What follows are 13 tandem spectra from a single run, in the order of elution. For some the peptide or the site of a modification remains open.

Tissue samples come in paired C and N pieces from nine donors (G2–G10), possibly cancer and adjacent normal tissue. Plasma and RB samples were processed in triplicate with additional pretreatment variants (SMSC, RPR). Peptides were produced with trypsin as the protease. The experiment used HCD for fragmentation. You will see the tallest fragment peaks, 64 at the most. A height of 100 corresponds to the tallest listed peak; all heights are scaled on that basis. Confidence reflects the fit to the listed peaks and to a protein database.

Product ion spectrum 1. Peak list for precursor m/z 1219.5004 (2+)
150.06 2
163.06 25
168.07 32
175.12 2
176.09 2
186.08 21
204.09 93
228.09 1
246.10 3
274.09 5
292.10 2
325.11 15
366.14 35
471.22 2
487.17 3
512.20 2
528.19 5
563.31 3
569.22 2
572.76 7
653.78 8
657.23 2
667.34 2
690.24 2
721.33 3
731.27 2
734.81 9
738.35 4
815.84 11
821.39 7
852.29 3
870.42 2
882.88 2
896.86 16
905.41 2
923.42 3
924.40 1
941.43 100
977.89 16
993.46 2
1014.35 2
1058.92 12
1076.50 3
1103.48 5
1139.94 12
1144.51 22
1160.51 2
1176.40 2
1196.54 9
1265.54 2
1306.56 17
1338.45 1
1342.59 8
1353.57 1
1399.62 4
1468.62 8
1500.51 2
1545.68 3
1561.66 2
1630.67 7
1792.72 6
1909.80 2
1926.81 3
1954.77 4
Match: NNSDISSTR plus an N-glycan near 1445 Da; its composition is open (confidence 0.90)
Neutral mass: 2436.986 Da
Assignments:
150.06 2 ?
163.06 25 ?
168.07 32 ox HexNAc-2H2O
175.12 2 y1
176.09 2 ?
186.08 21 ox HexNAc-H2O
204.09 93 ox HexNAc
228.09 1 ?
246.10 3 ?
274.09 5 ?
292.10 2 ?
325.11 15 ?
366.14 35 ox HexHexNAc
471.22 2 ?
487.17 3 ?
512.20 2 ox HexHexNAcFuc
528.19 5 ox Hex2HexNAc
563.31 3 y5
569.22 2 ?
572.76 7 ?
653.78 8 ?
657.23 2 ?
667.34 2 ?
690.24 2 ?
721.33 3 ?
731.27 2 ?
734.81 9 ?
738.35 4 ?
815.84 11 ?
821.39 7 ?
852.29 3 ?
870.42 2 ?
882.88 2 ?
896.86 16 ?
905.41 2 ?
923.42 3 ?
924.40 1 ?
941.43 100 ?
977.89 16 ?
993.46 2 Y0
1014.35 2 ?
1058.92 12 ?
1076.50 3 ?
1103.48 5 ?
1139.94 12 ?
1144.51 22 ?
1160.51 2 ?
1176.40 2 ?
1196.54 9 Y1
1265.54 2 ?
1306.56 17 ?
1338.45 1 ?
1342.59 8 Y1+Fuc
1353.57 1 ?
1399.62 4 Y2
1468.62 8 ?
1500.51 2 ?
1545.68 3 Y2+Fuc
1561.66 2 Y3
1630.67 7 ?
1792.72 6 ?
1909.80 2 ?
1926.81 3 ?
1954.77 4 ?

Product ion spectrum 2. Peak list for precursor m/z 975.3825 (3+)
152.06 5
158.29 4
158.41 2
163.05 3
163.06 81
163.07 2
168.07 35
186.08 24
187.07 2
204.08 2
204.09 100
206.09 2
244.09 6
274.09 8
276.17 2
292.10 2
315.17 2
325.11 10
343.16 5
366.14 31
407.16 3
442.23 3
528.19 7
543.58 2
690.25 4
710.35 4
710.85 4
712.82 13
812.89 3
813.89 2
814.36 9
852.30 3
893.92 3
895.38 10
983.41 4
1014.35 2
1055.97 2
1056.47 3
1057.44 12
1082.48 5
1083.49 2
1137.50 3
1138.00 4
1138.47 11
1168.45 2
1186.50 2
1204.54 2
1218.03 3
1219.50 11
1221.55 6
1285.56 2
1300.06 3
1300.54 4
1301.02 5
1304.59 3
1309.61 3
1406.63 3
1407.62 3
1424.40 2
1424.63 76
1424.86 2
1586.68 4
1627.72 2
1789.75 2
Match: DAGVVC[Carbamidomethyl]TNETR, glycosylated (about 1703 Da of glycan, composition uncertain) (confidence 0.90)
Neutral mass: 2923.126 Da
Assignments:
152.06 5 ?
158.29 4 ?
158.41 2 ?
163.05 3 ?
163.06 81 ?
163.07 2 ?
168.07 35 ox HexNAc-2H2O
186.08 24 ox HexNAc-H2O
187.07 2 b2
204.08 2 ?
204.09 100 ox HexNAc
206.09 2 ?
244.09 6 b3
274.09 8 ?
276.17 2 y2
292.10 2 ?
315.17 2 a4
325.11 10 ?
343.16 5 b4
366.14 31 ox HexHexNAc
407.16 3 ?
442.23 3 b5
528.19 7 ox Hex2HexNAc
543.58 2 ?
690.25 4 ?
710.35 4 ?
710.85 4 ?
712.82 13 Y1^2
812.89 3 ?
813.89 2 ?
814.36 9 Y2^2
852.30 3 ?
893.92 3 ?
895.38 10 Y3^2
983.41 4 ?
1014.35 2 ?
1055.97 2 ?
1056.47 3 ?
1057.44 12 Y5^2
1082.48 5 ?
1083.49 2 ?
1137.50 3 ?
1138.00 4 ?
1138.47 11 ?
1168.45 2 ?
1186.50 2 ?
1204.54 2 ?
1218.03 3 ?
1219.50 11 ?
1221.55 6 Y0
1285.56 2 ?
1300.06 3 ?
1300.54 4 ?
1301.02 5 ?
1304.59 3 ?
1309.61 3 ?
1406.63 3 ?
1407.62 3 ?
1424.40 2 ?
1424.63 76 Y1
1424.86 2 ?
1586.68 4 ?
1627.72 2 Y2
1789.75 2 Y3

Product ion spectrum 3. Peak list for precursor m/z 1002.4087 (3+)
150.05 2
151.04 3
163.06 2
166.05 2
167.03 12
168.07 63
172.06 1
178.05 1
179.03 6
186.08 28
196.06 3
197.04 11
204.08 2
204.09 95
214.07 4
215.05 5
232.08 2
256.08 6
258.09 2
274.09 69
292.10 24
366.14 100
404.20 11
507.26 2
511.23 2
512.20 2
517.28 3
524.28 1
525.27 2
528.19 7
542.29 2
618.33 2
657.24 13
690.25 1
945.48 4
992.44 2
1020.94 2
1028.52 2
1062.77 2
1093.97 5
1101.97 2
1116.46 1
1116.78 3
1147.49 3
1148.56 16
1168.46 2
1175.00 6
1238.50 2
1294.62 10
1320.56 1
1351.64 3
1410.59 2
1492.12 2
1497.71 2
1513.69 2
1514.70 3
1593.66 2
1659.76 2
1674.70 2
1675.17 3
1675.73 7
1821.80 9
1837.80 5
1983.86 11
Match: GGN[Glycan:HexNAc4Hex5Fuc1NeuAc1]VTLPC[Carbamidomethyl]K (confidence 0.90)
Modified residues: an N-glycan of composition HexNAc4Hex5Fuc1NeuAc1 on N3 and carbamidomethylation on C8; Calculated monoisotopic mass: 3004.2099 Da; Neutral mass: 3004.204 Da; Order not fixed by the main ion series: G1-V4, P7-K9
Assignments:
150.05 2 ?
151.04 3 ?
163.06 2 ?
166.05 2 ?
167.03 12 ?
168.07 63 ox HexNAc-2H2O
172.06 1 ?
178.05 1 ?
179.03 6 ?
186.08 28 ox HexNAc-H2O
196.06 3 ?
197.04 11 ?
204.08 2 ?
204.09 95 ox HexNAc
214.07 4 ?
215.05 5 ?
232.08 2 ?
256.08 6 ?
258.09 2 internal PC[Carbamidomethyl]
274.09 69 ox NeuAc-H2O
292.10 24 ox NeuAc
366.14 100 ox HexHexNAc
404.20 11 y3
507.26 2 ?
511.23 2 ?
512.20 2 ox HexHexNAcFuc
517.28 3 y4
524.28 1 b6-H2O
525.27 2 b6-NH3
528.19 7 ox Hex2HexNAc
542.29 2 b6
618.33 2 y5
657.24 13 ox HexHexNAcNeuAc
690.25 1 ?
945.48 4 Y0
992.44 2 ?
1020.94 2 ?
1028.52 2 ?
1062.77 2 ?
1093.97 5 ?
1101.97 2 ?
1116.46 1 ?
1116.78 3 ?
1147.49 3 ?
1148.56 16 Y1
1168.46 2 ?
1175.00 6 ?
1238.50 2 ?
1294.62 10 Y1+Fuc
1320.56 1 ?
1351.64 3 Y2
1410.59 2 ?
1492.12 2 ?
1497.71 2 Y2+Fuc
1513.69 2 Y3
1514.70 3 Y3 isotope
1593.66 2 ?
1659.76 2 ?
1674.70 2 ?
1675.17 3 ?
1675.73 7 Y4
1821.80 9 ?
1837.80 5 Y5
1983.86 11 ?

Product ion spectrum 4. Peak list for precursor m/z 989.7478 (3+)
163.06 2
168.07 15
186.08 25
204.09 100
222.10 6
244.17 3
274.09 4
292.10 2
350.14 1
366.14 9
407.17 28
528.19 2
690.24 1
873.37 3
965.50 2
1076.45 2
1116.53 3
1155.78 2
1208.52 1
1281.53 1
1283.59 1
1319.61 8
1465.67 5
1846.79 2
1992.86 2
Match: no reliable match
Neutral mass: 2966.222 Da

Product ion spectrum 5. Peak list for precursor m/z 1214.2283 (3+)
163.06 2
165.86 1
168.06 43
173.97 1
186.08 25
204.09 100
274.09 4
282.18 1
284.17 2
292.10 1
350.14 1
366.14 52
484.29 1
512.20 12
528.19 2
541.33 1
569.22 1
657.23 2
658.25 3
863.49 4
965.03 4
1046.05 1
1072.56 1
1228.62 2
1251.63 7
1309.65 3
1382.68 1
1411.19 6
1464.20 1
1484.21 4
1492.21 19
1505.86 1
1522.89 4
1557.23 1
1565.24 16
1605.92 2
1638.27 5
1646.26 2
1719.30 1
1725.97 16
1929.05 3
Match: VVTVAALGTNISIHK carrying about 2118 Da of N-glycan of unsettled composition (confidence 0.90)
Neutral mass: 3639.663 Da
Assignments:
163.06 2 ?
165.86 1 ?
168.06 43 ox HexNAc-2H2O
173.97 1 ?
186.08 25 ox HexNAc-H2O
204.09 100 ox HexNAc
274.09 4 ?
282.18 1 b3-H2O
284.17 2 y2
292.10 1 ?
350.14 1 ?
366.14 52 ox HexHexNAc
484.29 1 y4
512.20 12 ox HexHexNAcFuc
528.19 2 ox Hex2HexNAc
541.33 1 b6
569.22 1 ?
657.23 2 ?
658.25 3 ?
863.49 4 Y1^2
965.03 4 Y2^2
1046.05 1 Y3^2
1072.56 1 ?
1228.62 2 ?
1251.63 7 ?
1309.65 3 ?
1382.68 1 ?
1411.19 6 ?
1464.20 1 ?
1484.21 4 ?
1492.21 19 ?
1505.86 1 ?
1522.89 4 Y0
1557.23 1 ?
1565.24 16 ?
1605.92 2 ?
1638.27 5 ?
1646.26 2 ?
1719.30 1 ?
1725.97 16 Y1
1929.05 3 Y2

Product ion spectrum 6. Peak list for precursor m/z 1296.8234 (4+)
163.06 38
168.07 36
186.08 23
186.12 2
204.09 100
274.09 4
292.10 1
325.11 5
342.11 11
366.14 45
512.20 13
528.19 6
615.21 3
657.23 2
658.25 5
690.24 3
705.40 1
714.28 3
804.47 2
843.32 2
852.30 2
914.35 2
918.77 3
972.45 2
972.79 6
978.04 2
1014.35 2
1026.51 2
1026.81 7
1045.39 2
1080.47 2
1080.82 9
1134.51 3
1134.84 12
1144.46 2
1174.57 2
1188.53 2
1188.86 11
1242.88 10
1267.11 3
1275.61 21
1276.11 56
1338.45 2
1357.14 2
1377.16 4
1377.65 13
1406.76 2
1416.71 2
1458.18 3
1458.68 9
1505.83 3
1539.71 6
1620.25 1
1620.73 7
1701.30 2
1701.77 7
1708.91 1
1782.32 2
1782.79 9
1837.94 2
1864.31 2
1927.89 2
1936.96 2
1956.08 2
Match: none found
Neutral mass: 5183.264 Da

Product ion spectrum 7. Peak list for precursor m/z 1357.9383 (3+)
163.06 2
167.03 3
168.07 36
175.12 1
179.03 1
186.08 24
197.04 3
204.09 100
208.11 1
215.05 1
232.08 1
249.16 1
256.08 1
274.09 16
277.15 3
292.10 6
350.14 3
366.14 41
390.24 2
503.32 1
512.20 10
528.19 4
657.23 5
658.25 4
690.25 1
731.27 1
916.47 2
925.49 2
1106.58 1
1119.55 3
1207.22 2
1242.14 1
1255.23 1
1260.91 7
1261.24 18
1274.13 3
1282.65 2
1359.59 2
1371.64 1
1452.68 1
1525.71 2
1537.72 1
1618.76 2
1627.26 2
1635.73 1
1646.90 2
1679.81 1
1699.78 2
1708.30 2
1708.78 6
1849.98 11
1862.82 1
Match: YIIILDPAISGNETK with an N-glycan of about 2425 Da, composition not settled (confidence 0.90)
Neutral mass: 4070.793 Da
Assignments:
163.06 2 ?
167.03 3 ?
168.07 36 ox HexNAc-2H2O
175.12 1 ?
179.03 1 ?
186.08 24 ox HexNAc-H2O
197.04 3 ?
204.09 100 ox HexNAc
208.11 1 ?
215.05 1 ?
232.08 1 ?
249.16 1 a2
256.08 1 ?
274.09 16 ox NeuAc-H2O
277.15 3 b2
292.10 6 ox NeuAc
350.14 3 ?
366.14 41 ox HexHexNAc
390.24 2 b3
503.32 1 b4
512.20 10 ox HexHexNAcFuc
528.19 4 ox Hex2HexNAc
657.23 5 ox HexHexNAcNeuAc
658.25 4 ?
690.25 1 ?
731.27 1 ?
916.47 2 y9
925.49 2 Y1^2
1106.58 1 ?
1119.55 3 ?
1207.22 2 ?
1242.14 1 ?
1255.23 1 ?
1260.91 7 ?
1261.24 18 ?
1274.13 3 ?
1282.65 2 ?
1359.59 2 ?
1371.64 1 ?
1452.68 1 ?
1525.71 2 ?
1537.72 1 ?
1618.76 2 ?
1627.26 2 ?
1635.73 1 ?
1646.90 2 Y0
1679.81 1 ?
1699.78 2 ?
1708.30 2 ?
1708.78 6 ?
1849.98 11 Y1
1862.82 1 ?

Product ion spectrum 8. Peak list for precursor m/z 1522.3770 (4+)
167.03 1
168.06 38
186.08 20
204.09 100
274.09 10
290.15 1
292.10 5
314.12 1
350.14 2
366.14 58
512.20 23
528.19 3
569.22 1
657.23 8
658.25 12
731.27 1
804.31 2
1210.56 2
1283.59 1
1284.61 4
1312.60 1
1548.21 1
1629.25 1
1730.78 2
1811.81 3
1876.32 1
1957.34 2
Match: no confident match
Neutral mass: 6085.479 Da

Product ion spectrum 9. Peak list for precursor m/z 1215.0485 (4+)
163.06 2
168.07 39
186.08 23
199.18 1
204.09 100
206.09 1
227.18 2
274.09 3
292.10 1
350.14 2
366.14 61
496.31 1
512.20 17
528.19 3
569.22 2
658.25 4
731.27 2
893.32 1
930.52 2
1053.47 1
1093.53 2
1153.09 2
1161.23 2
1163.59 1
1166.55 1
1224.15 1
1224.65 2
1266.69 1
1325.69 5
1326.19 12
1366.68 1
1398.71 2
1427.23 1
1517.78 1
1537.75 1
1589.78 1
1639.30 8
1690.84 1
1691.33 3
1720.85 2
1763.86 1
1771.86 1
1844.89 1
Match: unidentified
Neutral mass: 4856.165 Da

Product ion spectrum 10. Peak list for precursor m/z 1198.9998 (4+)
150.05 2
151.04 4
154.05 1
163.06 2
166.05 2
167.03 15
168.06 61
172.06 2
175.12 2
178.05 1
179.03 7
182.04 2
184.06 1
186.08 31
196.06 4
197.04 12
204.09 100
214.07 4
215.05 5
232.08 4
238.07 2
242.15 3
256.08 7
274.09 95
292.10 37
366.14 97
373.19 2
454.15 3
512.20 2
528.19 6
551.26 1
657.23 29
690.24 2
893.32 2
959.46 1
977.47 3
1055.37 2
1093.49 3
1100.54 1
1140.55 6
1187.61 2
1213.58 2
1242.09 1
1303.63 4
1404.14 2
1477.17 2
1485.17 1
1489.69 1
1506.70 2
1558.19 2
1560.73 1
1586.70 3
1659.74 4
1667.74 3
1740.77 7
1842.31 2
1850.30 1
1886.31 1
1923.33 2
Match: IQMLSFAGEPLPQN[Glycan:HexNAc5Hex6Fuc1NeuAc2]SSMAR (confidence 0.90)
Modified residues: an N-glycan of composition HexNAc5Hex6Fuc1NeuAc2 on N14; Calculated monoisotopic mass: 4791.9758 Da; Neutral mass: 4791.970 Da; Order not fixed by the main ion series: I1-Q2, L4-E9, P10-L11, P12-N14, S15-A18
Assignments:
150.05 2 ?
151.04 4 ?
154.05 1 ?
163.06 2 ?
166.05 2 ?
167.03 15 ?
168.06 61 ox HexNAc-2H2O
172.06 2 ?
175.12 2 y1
178.05 1 ?
179.03 7 ?
182.04 2 ?
184.06 1 ?
186.08 31 ox HexNAc-H2O
196.06 4 ?
197.04 12 ?
204.09 100 ox HexNAc
214.07 4 ?
215.05 5 ?
232.08 4 ?
238.07 2 ?
242.15 3 b2
256.08 7 ?
274.09 95 ox NeuAc-H2O
292.10 37 ox NeuAc
366.14 97 ox HexHexNAc
373.19 2 b3
454.15 3 ?
512.20 2 ox HexHexNAcFuc
528.19 6 ox Hex2HexNAc
551.26 1 y5
657.23 29 ox HexHexNAcNeuAc
690.24 2 ?
893.32 2 ?
959.46 1 b9-H2O
977.47 3 b9
1055.37 2 ?
1093.49 3 ?
1100.54 1 y10
1140.55 6 Y1^2
1187.61 2 b11
1213.58 2 Y1+Fuc^2
1242.09 1 Y2^2
1303.63 4 ?
1404.14 2 Y4^2
1477.17 2 ?
1485.17 1 Y5^2
1489.69 1 ?
1506.70 2 ?
1558.19 2 ?
1560.73 1 ?
1586.70 3 ?
1659.74 4 ?
1667.74 3 ?
1740.77 7 ?
1842.31 2 ?
1850.30 1 ?
1886.31 1 ?
1923.33 2 ?

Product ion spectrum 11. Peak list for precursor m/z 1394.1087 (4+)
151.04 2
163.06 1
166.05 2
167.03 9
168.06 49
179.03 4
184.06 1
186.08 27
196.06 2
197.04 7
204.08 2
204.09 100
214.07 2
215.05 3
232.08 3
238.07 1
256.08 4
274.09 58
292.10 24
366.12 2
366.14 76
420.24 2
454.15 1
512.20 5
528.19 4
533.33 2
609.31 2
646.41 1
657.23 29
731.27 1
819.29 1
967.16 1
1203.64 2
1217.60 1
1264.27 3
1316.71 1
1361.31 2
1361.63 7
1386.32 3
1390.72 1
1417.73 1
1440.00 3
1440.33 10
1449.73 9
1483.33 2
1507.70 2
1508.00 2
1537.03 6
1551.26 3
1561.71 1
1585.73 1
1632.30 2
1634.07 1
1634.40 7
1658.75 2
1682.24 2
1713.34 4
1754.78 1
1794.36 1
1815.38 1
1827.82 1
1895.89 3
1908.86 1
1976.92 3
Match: M[Oxidation]VSHHN[Glycan:HexNAc5Hex7Fuc1NeuAc2]LTTGATLINEQWLLTTAK (confidence 0.90)
Modified residues: oxidation on M1 and an N-glycan of composition HexNAc5Hex7Fuc1NeuAc2 on N6; Calculated monoisotopic mass: 5572.3953 Da; Neutral mass: 5572.406 Da; Order not fixed by the main ion series: M1-L13, N15-W18, T21-K24
Assignments:
151.04 2 ?
163.06 1 ?
166.05 2 ?
167.03 9 ?
168.06 49 ox HexNAc-2H2O
179.03 4 ?
184.06 1 ?
186.08 27 ox HexNAc-H2O
196.06 2 ?
197.04 7 ?
204.08 2 ?
204.09 100 ox HexNAc
214.07 2 ?
215.05 3 ?
232.08 3 ?
238.07 1 ?
256.08 4 ?
274.09 58 ox NeuAc-H2O
292.10 24 ox NeuAc
366.12 2 ?
366.14 76 ox HexHexNAc
420.24 2 y4
454.15 1 ?
512.20 5 ox HexHexNAcFuc
528.19 4 ox Hex2HexNAc
533.33 2 y5
609.31 2 ?
646.41 1 y6
657.23 29 ox HexHexNAcNeuAc
731.27 1 ?
819.29 1 ?
967.16 1 ?
1203.64 2 y10
1217.60 1 ?
1264.27 3 ?
1316.71 1 y11
1361.31 2 ?
1361.63 7 ?
1386.32 3 ?
1390.72 1 ?
1417.73 1 ?
1440.00 3 ?
1440.33 10 ?
1449.73 9 Y1^2
1483.33 2 ?
1507.70 2 ?
1508.00 2 ?
1537.03 6 ?
1551.26 3 Y2^2
1561.71 1 ?
1585.73 1 ?
1632.30 2 Y3^2
1634.07 1 ?
1634.40 7 ?
1658.75 2 ?
1682.24 2 ?
1713.34 4 Y4^2
1754.78 1 ?
1794.36 1 Y5^2
1815.38 1 ?
1827.82 1 ?
1895.89 3 ?
1908.86 1 ?
1976.92 3 ?

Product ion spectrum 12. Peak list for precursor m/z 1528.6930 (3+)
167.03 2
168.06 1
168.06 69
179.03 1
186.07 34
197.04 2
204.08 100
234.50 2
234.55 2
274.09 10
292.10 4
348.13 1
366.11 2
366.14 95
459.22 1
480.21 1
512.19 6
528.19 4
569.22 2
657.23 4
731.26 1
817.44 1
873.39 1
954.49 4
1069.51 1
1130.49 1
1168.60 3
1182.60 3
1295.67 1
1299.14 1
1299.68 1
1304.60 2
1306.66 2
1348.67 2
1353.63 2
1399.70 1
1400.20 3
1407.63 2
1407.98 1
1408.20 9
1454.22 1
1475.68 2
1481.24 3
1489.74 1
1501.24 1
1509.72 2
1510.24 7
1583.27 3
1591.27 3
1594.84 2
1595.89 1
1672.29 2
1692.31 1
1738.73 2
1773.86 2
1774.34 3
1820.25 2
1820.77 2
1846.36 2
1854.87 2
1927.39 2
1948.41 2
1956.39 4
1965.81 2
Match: AFENVTDLQWLILDHNLLENSK plus an N-glycan near 1972 Da; its composition is open (confidence 0.90)
Neutral mass: 4583.057 Da
Assignments:
167.03 2 ?
168.06 1 ?
168.06 69 ox HexNAc-2H2O
179.03 1 ?
186.07 34 ox HexNAc-H2O
197.04 2 ?
204.08 100 ox HexNAc
234.50 2 ?
234.55 2 ?
274.09 10 ?
292.10 4 ?
348.13 1 ?
366.11 2 ?
366.14 95 ox HexHexNAc
459.22 1 y4-H2O
480.21 1 internal LDHN
512.19 6 ox HexHexNAcFuc
528.19 4 ox Hex2HexNAc
569.22 2 ?
657.23 4 ?
731.26 1 ?
817.44 1 y7
873.39 1 b8-NH3
954.49 4 y8
1069.51 1 y9
1130.49 1 ?
1168.60 3 ?
1182.60 3 y10
1295.67 1 y11
1299.14 1 ?
1299.68 1 ?
1304.60 2 ?
1306.66 2 Y0^2
1348.67 2 ?
1353.63 2 ?
1399.70 1 ?
1400.20 3 ?
1407.63 2 ?
1407.98 1 ?
1408.20 9 Y1^2
1454.22 1 ?
1475.68 2 ?
1481.24 3 Y1+Fuc^2
1489.74 1 ?
1501.24 1 ?
1509.72 2 Y2^2
1510.24 7 ?
1583.27 3 ?
1591.27 3 ?
1594.84 2 y13
1595.89 1 ?
1672.29 2 ?
1692.31 1 ?
1738.73 2 ?
1773.86 2 ?
1774.34 3 ?
1820.25 2 ?
1820.77 2 ?
1846.36 2 ?
1854.87 2 ?
1927.39 2 ?
1948.41 2 ?
1956.39 4 ?
1965.81 2 ?

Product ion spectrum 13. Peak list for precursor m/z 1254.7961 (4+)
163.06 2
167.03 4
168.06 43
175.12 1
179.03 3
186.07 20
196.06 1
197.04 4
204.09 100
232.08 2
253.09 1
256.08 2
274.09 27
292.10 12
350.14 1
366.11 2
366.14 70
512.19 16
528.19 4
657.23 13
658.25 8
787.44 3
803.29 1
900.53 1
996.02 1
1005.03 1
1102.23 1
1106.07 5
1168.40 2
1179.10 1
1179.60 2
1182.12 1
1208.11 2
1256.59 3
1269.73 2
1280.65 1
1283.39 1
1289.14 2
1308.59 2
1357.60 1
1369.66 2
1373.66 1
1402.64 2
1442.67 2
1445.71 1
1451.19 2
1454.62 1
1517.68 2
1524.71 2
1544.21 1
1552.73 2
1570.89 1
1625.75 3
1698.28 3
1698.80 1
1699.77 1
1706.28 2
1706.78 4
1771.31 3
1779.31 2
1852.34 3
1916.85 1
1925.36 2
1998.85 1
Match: DHNATSILQQLPLLSAMR, glycosylated (about 3008 Da of glycan, composition uncertain) (confidence 0.90)
Neutral mass: 5015.155 Da
Assignments:
163.06 2 ?
167.03 4 ?
168.06 43 ox HexNAc-2H2O
175.12 1 y1
179.03 3 ?
186.07 20 ox HexNAc-H2O
196.06 1 ?
197.04 4 ?
204.09 100 ox HexNAc
232.08 2 ?
253.09 1 b2
256.08 2 ?
274.09 27 ox NeuAc-H2O
292.10 12 ox NeuAc
350.14 1 ?
366.11 2 ?
366.14 70 ox HexHexNAc
512.19 16 ox HexHexNAcFuc
528.19 4 ox Hex2HexNAc
657.23 13 ox HexHexNAcNeuAc
658.25 8 ?
787.44 3 y7
803.29 1 ?
900.53 1 y8
996.02 1 ?
1005.03 1 ?
1102.23 1 ?
1106.07 5 Y1^2
1168.40 2 ?
1179.10 1 Y1+Fuc^2
1179.60 2 Y1+Fuc^2 isotope
1182.12 1 ?
1208.11 2 ?
1256.59 3 ?
1269.73 2 y11
1280.65 1 Y2+Fuc^2
1283.39 1 ?
1289.14 2 ?
1308.59 2 ?
1357.60 1 ?
1369.66 2 Y4^2
1373.66 1 ?
1402.64 2 ?
1442.67 2 ?
1445.71 1 ?
1451.19 2 ?
1454.62 1 ?
1517.68 2 ?
1524.71 2 ?
1544.21 1 ?
1552.73 2 ?
1570.89 1 y14
1625.75 3 ?
1698.28 3 ?
1698.80 1 ?
1699.77 1 ?
1706.28 2 ?
1706.78 4 ?
1771.31 3 ?
1779.31 2 ?
1852.34 3 ?
1916.85 1 ?
1925.36 2 ?
1998.85 1 ?